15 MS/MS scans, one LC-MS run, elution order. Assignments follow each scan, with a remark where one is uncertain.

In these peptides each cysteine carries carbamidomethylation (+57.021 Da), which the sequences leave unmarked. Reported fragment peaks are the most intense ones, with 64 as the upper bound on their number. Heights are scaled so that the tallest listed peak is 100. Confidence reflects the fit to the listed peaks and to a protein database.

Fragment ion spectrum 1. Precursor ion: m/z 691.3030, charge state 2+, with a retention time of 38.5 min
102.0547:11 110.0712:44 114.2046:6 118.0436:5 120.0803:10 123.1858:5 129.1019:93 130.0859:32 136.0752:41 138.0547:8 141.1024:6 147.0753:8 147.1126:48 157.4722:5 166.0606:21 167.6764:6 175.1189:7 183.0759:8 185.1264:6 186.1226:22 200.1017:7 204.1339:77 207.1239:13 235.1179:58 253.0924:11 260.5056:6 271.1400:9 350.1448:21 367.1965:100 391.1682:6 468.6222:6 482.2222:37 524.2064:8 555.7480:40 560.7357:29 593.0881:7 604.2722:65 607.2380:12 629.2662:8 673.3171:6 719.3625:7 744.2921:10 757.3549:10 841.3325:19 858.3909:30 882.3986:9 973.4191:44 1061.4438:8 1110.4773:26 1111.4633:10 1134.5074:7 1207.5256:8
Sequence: SSPHDTFQN(+0.98)YGK [0.98]
Explained intensity: 78%
Annotated peaks: Imm-H (110.0712); Imm-F (120.0803); y1-18 (129.1019); y1-17 (130.0859); Imm-Y (136.0752); a2 (147.0753); y1 (147.1126); y2-18 (186.1226); y2 (204.1339); internal PH-28 (207.1239); internal PH (235.1179); internal HD (253.0924); internal PHD (350.1448); y3 (367.1965); b4-18 (391.1682); y4 (482.2222); b5 (524.2064); y9^2 (555.7480); y10^2 (604.2722); b6-18 (607.2380); y6 (757.3549); y7 (858.3909); y8 (973.4191); y9 (1110.4773); y10 (1207.5256)

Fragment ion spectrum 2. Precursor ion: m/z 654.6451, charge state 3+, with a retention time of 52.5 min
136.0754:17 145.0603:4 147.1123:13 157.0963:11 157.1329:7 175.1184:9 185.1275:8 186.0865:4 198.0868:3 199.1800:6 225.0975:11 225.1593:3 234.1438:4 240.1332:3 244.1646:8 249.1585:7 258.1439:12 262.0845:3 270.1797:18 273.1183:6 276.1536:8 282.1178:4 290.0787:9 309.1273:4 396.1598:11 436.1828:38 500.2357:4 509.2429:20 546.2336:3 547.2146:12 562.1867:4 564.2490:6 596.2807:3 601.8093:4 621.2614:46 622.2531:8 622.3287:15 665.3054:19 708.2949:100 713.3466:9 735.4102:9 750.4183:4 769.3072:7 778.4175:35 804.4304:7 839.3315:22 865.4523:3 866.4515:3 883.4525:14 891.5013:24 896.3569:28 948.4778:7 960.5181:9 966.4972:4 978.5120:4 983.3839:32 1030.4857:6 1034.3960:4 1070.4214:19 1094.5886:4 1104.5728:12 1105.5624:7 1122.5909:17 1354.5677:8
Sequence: GVLISHGNLSSGMSGQCEK selected as M+1 [0.99]
Explained intensity: 69%
Annotated peaks: internal SG (145.0603); y1 (147.1123); b2 (157.0963); internal GQ (186.0865); internal SH (225.0975); y2-18 (258.1439); internal CE-28 (262.0845); b3 (270.1797); internal SGQ (273.1183); y2 (276.1536); internal SHG (282.1178); internal CE (290.0787); internal HGN (309.1273); internal SHGN (396.1598); y3 (436.1828); y4-18 (546.2336); y4-17 (547.2146); y5 (621.2614); y6 (708.2949); a8 (750.4183); b8 (778.4175); y7 (839.3315); b9 (891.5013); y8 (896.3569); b10-18 (960.5181); y9 (983.3839); y10 (1070.4214); a12 (1094.5886); b12-18 (1104.5728); b12-17 (1105.5624); b12 (1122.5909); y13 (1354.5677)

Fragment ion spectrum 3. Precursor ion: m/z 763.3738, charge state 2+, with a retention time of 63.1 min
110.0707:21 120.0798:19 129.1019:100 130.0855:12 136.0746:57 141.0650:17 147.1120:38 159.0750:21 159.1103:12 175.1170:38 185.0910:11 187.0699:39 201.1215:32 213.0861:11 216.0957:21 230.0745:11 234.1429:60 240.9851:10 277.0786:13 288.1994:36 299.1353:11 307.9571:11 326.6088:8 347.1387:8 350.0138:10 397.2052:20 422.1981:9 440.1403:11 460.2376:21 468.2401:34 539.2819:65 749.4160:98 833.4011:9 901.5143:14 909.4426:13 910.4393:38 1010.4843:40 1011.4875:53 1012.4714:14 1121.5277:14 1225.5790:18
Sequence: GEISQTCPIAAYSK selected as M+1 [0.99]
Explained intensity: 70%
Annotated peaks: y1-18 (129.1019); y1-17 (130.0855); Imm-Y (136.0746); y1 (147.1120); a2 (159.0750); b2 (187.0699); internal IS (201.1215); internal SQ (216.0957); y2 (234.1429); y3 (397.2052); y4 (468.2401); y5 (539.2819); y7 (749.4160); y8 (909.4426); y8+i (910.4393); y9 (1010.4843); y9+i (1011.4875); y10-17 (1121.5277); y11 (1225.5790)

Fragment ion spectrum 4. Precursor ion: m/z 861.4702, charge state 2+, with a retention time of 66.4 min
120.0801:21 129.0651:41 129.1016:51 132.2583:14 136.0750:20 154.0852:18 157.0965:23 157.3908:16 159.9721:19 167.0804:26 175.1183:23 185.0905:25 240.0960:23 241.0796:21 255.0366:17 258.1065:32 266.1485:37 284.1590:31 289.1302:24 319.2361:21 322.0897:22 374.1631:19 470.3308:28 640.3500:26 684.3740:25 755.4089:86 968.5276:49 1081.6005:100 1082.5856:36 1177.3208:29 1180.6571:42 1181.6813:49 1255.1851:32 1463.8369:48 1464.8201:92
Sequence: EQPSVVLNVAHTTAVR selected as M+1 [0.90]
Explained intensity: 44%
Annotated peaks: y1 (175.1183); b2-18 (240.0960); b2-17 (241.0796); b2 (258.1065); internal PSV-18 (266.1485); internal PSV (284.1590); y6 (684.3740); y7 (755.4089); y9 (968.5276); y10 (1081.6005); y11 (1180.6571); y14 (1463.8369)

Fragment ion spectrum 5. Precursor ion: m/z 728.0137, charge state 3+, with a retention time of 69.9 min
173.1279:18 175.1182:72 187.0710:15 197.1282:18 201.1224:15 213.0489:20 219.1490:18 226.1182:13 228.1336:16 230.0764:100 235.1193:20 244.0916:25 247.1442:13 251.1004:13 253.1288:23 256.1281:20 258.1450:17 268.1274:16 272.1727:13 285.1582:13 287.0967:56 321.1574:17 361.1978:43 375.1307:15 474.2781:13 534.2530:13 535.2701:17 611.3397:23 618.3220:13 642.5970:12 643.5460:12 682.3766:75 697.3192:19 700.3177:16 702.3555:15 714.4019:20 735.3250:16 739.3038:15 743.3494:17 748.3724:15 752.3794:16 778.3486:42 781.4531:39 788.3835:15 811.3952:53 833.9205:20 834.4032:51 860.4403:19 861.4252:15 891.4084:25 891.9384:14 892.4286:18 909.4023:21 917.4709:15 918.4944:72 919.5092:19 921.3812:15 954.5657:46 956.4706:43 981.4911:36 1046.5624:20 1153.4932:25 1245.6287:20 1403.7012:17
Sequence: NDGIDYTNNQQHVAHLWR selected as M+1 [0.90]
Explained intensity: 34%
Annotated peaks: y1 (175.1182); b2-17 (213.0489); b2 (230.0764); b3 (287.0967); y2 (361.1978); y3 (474.2781); y4 (611.3397); y5 (682.3766); y12^2 (752.3794); y6 (781.4531); y7 (918.4944); y8 (1046.5624)

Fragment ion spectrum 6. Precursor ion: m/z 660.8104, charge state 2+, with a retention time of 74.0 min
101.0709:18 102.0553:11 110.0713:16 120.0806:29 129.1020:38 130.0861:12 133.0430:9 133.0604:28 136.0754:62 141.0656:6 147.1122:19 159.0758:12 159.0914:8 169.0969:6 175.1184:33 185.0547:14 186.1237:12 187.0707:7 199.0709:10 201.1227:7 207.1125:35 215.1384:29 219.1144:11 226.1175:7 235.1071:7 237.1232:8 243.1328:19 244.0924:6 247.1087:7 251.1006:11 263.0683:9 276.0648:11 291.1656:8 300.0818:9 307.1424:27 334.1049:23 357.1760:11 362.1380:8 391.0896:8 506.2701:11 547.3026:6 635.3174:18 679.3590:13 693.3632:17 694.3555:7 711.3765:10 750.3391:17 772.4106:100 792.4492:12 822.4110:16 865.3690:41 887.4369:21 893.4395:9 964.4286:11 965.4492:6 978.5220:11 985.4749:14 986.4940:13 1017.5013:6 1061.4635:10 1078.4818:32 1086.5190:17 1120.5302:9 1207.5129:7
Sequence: ADM(+15.99)VDPQQLMR selected as M+1 [0.99]
Explained intensity: 22%
Annotated peaks: Imm-Q (101.0709); a2 (159.0758); y1 (175.1184); b2 (187.0707); b3 (334.1049); internal DM(+15.99)V (362.1380); y4 (547.3026); y6 (772.4106); y7 (887.4369)

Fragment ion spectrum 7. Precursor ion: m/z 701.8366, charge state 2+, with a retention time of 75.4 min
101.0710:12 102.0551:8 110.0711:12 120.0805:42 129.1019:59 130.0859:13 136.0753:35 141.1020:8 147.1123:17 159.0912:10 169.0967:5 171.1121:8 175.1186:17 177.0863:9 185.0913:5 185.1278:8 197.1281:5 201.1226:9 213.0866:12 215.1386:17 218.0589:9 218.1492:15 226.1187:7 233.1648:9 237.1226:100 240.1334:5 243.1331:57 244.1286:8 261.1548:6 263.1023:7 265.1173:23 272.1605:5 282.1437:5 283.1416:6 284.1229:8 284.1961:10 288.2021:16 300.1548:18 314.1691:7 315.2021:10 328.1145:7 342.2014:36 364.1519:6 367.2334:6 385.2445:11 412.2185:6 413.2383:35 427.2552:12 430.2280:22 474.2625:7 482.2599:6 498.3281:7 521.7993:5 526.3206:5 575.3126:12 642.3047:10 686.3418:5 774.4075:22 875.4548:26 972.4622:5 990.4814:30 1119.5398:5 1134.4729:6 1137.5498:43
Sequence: TYFDTAQTGELR selected as M+1 [0.99]
Explained intensity: 53%
Annotated peaks: Imm-Q (101.0710); Imm-E (102.0551); Imm-F (120.0805); Imm-Y (136.0753); y1 (175.1186); internal EL-28 (215.1386); a2 (237.1226); internal EL (243.1331); internal FD (263.1023); b2 (265.1173); internal GEL-18 (282.1437); y2 (288.2021); internal GEL (300.1548); internal FDT (364.1519); y4 (474.2625); y5 (575.3126); y6-17 (686.3418); y7 (774.4075); y8 (875.4548); y9-18 (972.4622); y9 (990.4814); y10-18 (1119.5398); y10 (1137.5498)

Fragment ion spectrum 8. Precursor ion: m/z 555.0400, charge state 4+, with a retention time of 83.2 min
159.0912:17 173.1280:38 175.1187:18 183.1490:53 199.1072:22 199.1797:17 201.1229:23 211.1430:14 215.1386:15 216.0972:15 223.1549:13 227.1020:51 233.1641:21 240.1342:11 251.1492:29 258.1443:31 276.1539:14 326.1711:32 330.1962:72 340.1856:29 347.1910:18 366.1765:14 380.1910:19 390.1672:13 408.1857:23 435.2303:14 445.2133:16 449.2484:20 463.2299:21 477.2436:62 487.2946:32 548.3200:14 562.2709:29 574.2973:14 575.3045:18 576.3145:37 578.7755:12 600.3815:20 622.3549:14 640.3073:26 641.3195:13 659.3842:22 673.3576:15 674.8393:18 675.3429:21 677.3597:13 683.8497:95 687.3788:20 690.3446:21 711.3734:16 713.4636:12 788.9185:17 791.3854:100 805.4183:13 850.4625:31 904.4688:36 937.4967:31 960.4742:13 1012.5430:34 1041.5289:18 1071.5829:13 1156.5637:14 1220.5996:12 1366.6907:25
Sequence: YPEIHPIPLDHLTQSQAEK selected as M+1 [0.99]
Explained intensity: 48%
Annotated peaks: y2-18 (258.1443); y2 (276.1539); internal PLD (326.1711); internal PEI (340.1856); y3 (347.1910); internal LDH (366.1765); internal EIH (380.1910); b3 (390.1672); internal PLDH (463.2299); internal PEIH (477.2436); internal PEIHP (574.2973); internal PEIHP+i (575.3045); internal PLDHL (576.3145); y10^2 (578.7755); b5 (640.3073); y12-18^2 (674.8393); y12-17^2 (675.3429); internal PLDHLT (677.3597); y12^2 (683.8497); internal PEIHPI (687.3788); y6 (690.3446); y14^2 (788.9185); y7 (791.3854); y8 (904.4688); y9 (1041.5289); y10 (1156.5637); y12 (1366.6907)

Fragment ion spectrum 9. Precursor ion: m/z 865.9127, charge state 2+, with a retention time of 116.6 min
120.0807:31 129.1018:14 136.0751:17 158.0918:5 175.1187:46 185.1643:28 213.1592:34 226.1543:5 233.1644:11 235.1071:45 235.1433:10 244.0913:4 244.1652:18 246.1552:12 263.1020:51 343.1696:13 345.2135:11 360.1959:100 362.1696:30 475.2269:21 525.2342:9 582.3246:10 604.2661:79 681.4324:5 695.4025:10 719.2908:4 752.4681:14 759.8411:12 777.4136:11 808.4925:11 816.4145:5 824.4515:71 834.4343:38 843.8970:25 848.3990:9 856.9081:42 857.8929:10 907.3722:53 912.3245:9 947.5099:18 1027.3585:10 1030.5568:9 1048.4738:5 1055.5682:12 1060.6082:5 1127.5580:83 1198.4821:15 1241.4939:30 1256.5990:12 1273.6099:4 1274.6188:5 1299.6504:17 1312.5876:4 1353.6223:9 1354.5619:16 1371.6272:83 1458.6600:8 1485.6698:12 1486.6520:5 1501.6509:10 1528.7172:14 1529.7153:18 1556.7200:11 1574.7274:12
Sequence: VLFITLDTSDEDNAR with a sodium ion in place of a proton (+21.982 Da); the site is not settled [0.90]
Annotated peaks: Imm-F (120.0807); y1-17 (158.0918); y1 (175.1187); a2 (185.1643); b2 (213.1592); y2 (246.1552); y3-17 (343.1696); y3 (360.1959); y4 (475.2269); y5 (604.2661); y6 (719.2908); y13^2 (759.8411); b7 (824.4515); prec-18^2 (856.9081); y8 (907.3722); y9-17 (1027.3585); b10 (1127.5580); y11-17 (1241.4939); b11 (1256.5990); b12-18 (1353.6223); y12-17 (1354.5619); b12 (1371.6272); b13 (1485.6698); y13-17 (1501.6509); a14 (1528.7172); a14+i (1529.7153); b14 (1556.7200)

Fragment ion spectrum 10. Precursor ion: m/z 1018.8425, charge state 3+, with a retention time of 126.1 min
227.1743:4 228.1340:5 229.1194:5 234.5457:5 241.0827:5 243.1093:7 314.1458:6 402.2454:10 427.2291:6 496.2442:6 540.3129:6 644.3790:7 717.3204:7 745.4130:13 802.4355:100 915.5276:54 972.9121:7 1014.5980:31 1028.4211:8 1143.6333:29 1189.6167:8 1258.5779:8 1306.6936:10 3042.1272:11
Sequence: IINQAIDVDN(+0.98)KCEYAYEVLGTLEVQR [0.45] or IINQAIDVDNKCEYAYEVLGTLEVQR selected as M+1 [0.40] or other [0.15]
The extra dalton could be deamidation or an isotope peak.
Annotated peaks (best match): b2 (227.1743); internal IN (228.1340); internal ID (229.1194); internal NQ (243.1093); internal NQA (314.1458); y3 (402.2454); internal INQA (427.2291); b5 (540.3129); y5 (644.3790); y6 (745.4130); y7 (802.4355); y8 (915.5276); y9 (1014.5980); y10 (1143.6333); y11 (1306.6936)

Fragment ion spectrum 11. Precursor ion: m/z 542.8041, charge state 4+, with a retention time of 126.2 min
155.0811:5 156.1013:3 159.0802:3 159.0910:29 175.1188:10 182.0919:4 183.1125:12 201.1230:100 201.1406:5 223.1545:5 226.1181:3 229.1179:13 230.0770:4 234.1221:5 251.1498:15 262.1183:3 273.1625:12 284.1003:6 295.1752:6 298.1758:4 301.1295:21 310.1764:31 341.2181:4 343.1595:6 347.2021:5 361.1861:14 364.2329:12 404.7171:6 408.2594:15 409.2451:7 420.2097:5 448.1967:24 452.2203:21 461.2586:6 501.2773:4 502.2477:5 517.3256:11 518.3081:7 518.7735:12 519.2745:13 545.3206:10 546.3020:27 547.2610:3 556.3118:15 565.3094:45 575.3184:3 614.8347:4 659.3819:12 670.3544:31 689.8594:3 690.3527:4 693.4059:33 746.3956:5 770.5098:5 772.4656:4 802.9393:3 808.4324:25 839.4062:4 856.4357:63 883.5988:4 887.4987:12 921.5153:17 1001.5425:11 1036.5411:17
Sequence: QAILHILDNLDLDKLNYR selected as M+1 [0.99]
Explained intensity: 61%
Annotated peaks: y1 (175.1188); b2-18 (182.0919); internal LD-28 (201.1230); internal LH-28 (223.1545); internal LD (229.1179); internal DN (230.0770); internal LH (251.1498); b5-18^2 (273.1625); b3-18 (295.1752); internal LDN (343.1595); y5^2 (347.2021); internal ILH (364.2329); y6^2 (404.7171); b4-18 (408.2594); b4-17 (409.2451); y3 (452.2203); y7^2 (461.2586); b9-17^2 (501.2773); y8^2 (518.7735); y8^2+i (519.2745); b5-18 (545.3206); b5-17 (546.3020); y4 (565.3094); y9^2 (575.3184); b11-18^2 (614.8347); b6-17 (659.3819); y11^2 (689.8594); y5 (693.4059); y12^2 (746.3956); b7-17 (772.4656); y13^2 (802.9393); y6 (808.4324); b8-17 (887.4987); y7 (921.5153); b9-17 (1001.5425); y8 (1036.5411)

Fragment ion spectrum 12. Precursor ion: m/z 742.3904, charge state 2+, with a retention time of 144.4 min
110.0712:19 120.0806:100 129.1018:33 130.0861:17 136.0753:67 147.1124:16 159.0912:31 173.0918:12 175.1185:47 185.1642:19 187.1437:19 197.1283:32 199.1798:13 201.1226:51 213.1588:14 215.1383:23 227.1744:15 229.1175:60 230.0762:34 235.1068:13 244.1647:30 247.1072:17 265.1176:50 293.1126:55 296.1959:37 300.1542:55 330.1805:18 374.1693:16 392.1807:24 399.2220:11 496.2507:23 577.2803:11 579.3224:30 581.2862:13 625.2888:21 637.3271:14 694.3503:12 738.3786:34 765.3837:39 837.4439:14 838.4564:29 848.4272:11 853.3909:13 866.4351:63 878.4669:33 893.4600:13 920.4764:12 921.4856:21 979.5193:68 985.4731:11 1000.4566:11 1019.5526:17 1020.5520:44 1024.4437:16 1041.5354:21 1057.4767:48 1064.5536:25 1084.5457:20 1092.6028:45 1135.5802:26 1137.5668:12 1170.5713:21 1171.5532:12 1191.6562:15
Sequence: FSIAWIADSGFLR selected as M+1 [0.99]
Explained intensity: 24%
Annotated peaks: Imm-F (120.0806); Imm-W (159.0912); y1 (175.1185); b2 (235.1068); internal IAD (300.1542); b3-18 (330.1805); y5 (579.3224); y6 (694.3503); y7 (765.3837); y8 (878.4669); y9 (1064.5536); y10 (1135.5802)
Probably mixed in: EYVLLQLEASYR (2+, m/z 742.39): b2 (293.1126); b3 (392.1807); y4 (496.2507); y5 (625.2888); y6 (738.3786); y7 (866.4351); y8 (979.5193); y9 (1092.6028)

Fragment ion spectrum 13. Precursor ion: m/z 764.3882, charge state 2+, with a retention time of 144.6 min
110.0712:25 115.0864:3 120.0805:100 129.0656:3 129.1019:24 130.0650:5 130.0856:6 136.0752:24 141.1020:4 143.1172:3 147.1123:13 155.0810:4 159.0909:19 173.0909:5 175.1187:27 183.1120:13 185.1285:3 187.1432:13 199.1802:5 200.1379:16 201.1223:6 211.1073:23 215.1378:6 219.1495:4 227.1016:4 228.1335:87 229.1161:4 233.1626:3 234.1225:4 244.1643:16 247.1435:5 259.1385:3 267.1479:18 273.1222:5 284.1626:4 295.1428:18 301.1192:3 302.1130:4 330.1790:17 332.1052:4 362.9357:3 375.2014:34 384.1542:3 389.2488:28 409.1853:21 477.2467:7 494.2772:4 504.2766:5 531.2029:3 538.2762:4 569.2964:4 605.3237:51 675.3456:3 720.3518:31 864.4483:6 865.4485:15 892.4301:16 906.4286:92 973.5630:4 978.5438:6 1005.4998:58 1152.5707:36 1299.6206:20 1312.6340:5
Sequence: LNFFVWDTDITR selected as M+1 [0.99]
Explained intensity: 70%
Annotated peaks: Imm-F (120.0805); Imm-W (159.0909); y1 (175.1187); internal IT-28 (187.1432); a2 (200.1379); internal DI-28 (201.1223); b2-17 (211.1073); internal IT (215.1378); internal FV-28 (219.1495); b2 (228.1335); internal DI (229.1161); internal FV (247.1435); y2-17 (259.1385); internal FF-28 (267.1479); internal FF (295.1428); internal WD (302.1130); internal DTD (332.1052); b3 (375.2014); y3 (389.2488); internal NFF (409.1853); y4 (504.2766); y5 (605.3237); y6 (720.3518); y7 (906.4286); y8 (1005.4998); y9 (1152.5707)

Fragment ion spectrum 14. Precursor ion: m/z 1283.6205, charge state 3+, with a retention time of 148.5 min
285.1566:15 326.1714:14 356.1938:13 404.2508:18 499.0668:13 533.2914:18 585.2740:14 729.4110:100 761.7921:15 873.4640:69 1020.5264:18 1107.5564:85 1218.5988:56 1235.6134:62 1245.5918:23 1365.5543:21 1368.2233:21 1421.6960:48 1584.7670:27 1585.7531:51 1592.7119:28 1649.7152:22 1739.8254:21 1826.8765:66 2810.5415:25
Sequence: FLLGDKPCQADCSVFGIIGNAYWQSFGSPVESAVK selected as M+1 [0.90]
Explained intensity: 73%
Annotated peaks: internal IGN (285.1566); internal PVE (326.1714); internal IGNA (356.1938); y4 (404.2508); y5 (533.2914); y7 (729.4110); y9 (873.4640); y10 (1020.5264); y11 (1107.5564); y12-17 (1218.5988); y12 (1235.6134); b11 (1245.5918); y13 (1421.6960); y14 (1584.7670); y17 (1826.8765)

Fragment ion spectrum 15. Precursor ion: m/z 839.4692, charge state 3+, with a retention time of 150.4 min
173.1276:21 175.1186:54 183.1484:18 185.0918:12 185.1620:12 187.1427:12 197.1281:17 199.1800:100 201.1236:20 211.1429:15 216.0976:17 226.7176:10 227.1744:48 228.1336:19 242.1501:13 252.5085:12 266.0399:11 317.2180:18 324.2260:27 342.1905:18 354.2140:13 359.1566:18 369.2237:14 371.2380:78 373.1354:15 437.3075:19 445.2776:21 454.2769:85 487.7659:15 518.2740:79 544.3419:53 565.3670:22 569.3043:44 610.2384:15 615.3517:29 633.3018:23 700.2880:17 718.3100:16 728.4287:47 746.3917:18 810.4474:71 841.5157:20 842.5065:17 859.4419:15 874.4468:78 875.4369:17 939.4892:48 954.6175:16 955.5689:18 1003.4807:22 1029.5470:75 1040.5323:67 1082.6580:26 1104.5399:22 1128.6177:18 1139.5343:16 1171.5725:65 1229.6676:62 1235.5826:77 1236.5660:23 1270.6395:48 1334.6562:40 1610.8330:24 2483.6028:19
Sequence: IIGFSPLLLQVVMTEQLDM(+15.99)PVR selected as M+1 [0.90]
Explained intensity: 64%
Annotated peaks: y1 (175.1186); a2 (199.1800); b2 (227.1744); internal PLL (324.2260); y3-17 (354.2140); internal TEQ (359.1566); y3 (371.2380); y4-64 (454.2769); y4 (518.2740); internal PLLLQ (565.3670); y5-64 (569.3043); b6 (615.3517); y5 (633.3018); b7 (728.4287); y6 (746.3917); y7-64 (810.4474); b8 (841.5157); y7 (874.4468); y8-64 (939.4892); b9 (954.6175); y8 (1003.4807); y9-64 (1040.5323); b10 (1082.6580); y9 (1104.5399); y10-64 (1171.5725); y10 (1235.5826); y11-64 (1270.6395); y11 (1334.6562)

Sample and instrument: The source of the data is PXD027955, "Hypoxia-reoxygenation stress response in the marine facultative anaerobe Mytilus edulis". The sample comes from Mytilus edulis. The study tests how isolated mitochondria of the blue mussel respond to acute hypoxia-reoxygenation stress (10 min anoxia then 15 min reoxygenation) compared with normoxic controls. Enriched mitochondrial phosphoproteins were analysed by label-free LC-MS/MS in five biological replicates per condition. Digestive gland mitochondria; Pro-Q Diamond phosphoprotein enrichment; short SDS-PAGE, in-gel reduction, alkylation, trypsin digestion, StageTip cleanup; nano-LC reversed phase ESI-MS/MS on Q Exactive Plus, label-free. The sample: material: digestive gland mitochondria; extract: phosphoprotein enrichment; treatment: normoxic control. The proteins were cleaved with trypsin.